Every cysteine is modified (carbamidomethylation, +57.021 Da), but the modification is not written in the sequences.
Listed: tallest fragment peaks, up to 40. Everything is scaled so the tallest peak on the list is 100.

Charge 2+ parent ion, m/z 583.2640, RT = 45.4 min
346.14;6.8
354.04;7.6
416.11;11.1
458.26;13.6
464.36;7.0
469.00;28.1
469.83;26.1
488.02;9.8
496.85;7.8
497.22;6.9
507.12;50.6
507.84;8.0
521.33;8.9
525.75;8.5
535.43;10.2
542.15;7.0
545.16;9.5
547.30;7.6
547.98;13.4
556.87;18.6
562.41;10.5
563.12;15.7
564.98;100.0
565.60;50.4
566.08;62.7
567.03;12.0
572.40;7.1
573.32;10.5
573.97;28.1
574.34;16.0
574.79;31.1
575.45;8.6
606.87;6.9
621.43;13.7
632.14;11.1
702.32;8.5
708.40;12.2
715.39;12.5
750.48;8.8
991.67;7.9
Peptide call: [Acetyl]-MELESTSNGR - very high, 99%
Mods: acetylation on the N-terminus
Chemical formula: C45H76N14O20S
Monoisotopic mass: 1164.5081 Da
Precursor error: +4.6 ppm
Explained intensity: 12%
Bond coverage: 5 of 9
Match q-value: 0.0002
Precursor neutral mass: 1164.513 Da
Ion assignments: 346.14 = y3, 416.11 = b3, 496.85 = y9(2+), 545.16 = b4, 574.34 = parent-H2O(2+), 621.43 = y6, 632.14 = b5, 750.48 = y7

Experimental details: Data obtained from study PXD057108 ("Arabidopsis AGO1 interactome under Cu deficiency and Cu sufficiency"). The sample was prepared from Arabidopsis thaliana. The study searches for proteins interacting with ARGONAUTE 1 (AGO1) in Arabidopsis seedlings grown under copper deficiency or copper sufficiency. Twin-Strep-tagged AGO1 complexes from independent transgenic lines were affinity purified and identified by tandem MS, with a TST-GFP line as a control for nonspecific binding. Conditions of this sample: strain: Col-0; material: seedlings; time: 12 days growth; extract: Strep-Tactin affinity purification of TST-AGO1 complexes. enzyme=trypsin. The instrument was Orbitrap Fusion, and the fragmentation method was CID. Fragments were measured at unit resolution, so match them within 0.5 m/z.